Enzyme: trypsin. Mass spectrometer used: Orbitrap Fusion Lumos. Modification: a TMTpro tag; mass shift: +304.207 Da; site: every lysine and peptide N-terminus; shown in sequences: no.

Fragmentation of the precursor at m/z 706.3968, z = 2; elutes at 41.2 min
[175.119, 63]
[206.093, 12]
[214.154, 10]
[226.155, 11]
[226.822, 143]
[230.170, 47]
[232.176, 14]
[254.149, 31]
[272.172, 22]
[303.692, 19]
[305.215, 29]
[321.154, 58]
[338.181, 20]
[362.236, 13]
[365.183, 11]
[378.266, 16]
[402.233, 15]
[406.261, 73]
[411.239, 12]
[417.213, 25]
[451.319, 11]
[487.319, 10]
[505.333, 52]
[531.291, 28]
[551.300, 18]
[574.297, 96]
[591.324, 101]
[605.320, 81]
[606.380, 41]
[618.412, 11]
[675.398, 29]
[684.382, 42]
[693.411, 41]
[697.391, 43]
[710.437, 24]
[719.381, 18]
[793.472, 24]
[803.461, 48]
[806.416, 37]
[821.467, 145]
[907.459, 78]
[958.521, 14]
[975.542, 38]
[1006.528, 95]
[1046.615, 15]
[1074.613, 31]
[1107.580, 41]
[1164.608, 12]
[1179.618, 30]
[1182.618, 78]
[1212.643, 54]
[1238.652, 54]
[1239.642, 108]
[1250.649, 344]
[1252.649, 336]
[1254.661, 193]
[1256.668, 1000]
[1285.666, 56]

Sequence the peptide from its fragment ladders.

Neutral precursor mass: 1410.779 Da, from m/z 706.3968 at charge 2+.

y series, read from the C-terminus, starting from water plus a proton (19.018):
y1 175.119: +156.101 = R
y2 338.181: +163.062 = Y
y(n) 591.324: +253.143 = a gap that fits P + R (order open)
y(n) 719.381: +128.057 = Q
y(n) 806.416: +87.035 = S
y(n) 907.459: +101.043 = T
y(n) 1006.528: +99.069 = V
Taking the last y ion from MH+ leaves 405.26 = T with the terminal +304.21

The b ions, taken from the N-terminus, build up from a proton (1.007):
b1 406.261: +405.254 = T with the terminal +304.21
b2 505.333: +99.072 = V
b3 606.380: +101.047 = T
b4 693.411: +87.031 = S
b5 821.467: +128.056 = Q
b7 975.542: +154.075 = a gap that fits G + P (order open)
b8 1074.613: +99.071 = V
From the last b ion up to MH+ less water: 319.16 = a gap that fits R + Y (order open)

Result: TVTSQ(154.075 Da)VYR, incomplete where a mass is shown.

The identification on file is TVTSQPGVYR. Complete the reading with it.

The gap of 154.075 is PG, calculated 154.074.
Peptide mass: 1410.779 Da (calculated).

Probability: 99%
Labelled peaks: 821.467 b5 | 591.324 y5 | 574.297 y5-NH3 | 1006.528 y9 | 907.459 y8 | 406.261 b1 | 175.119 y1 | 321.154 y2-NH3 | 505.333 b2 | 803.461 b5-H2O | 697.391 parent-H2O²⁺ | 693.411 b4 | 606.380 b3 | 975.542 b7 | 806.416 y7 | 1074.613 b8 | 254.149 internal-PGV | 305.215 whole tag | 675.398 b4-H2O | 417.213 internal-PGVY | 793.472 a5 | 338.181 y2 | 719.381 y6 | 378.266 a1 | 1046.615 a8 | 958.521 b7-NH3 | 487.319 b2-H2O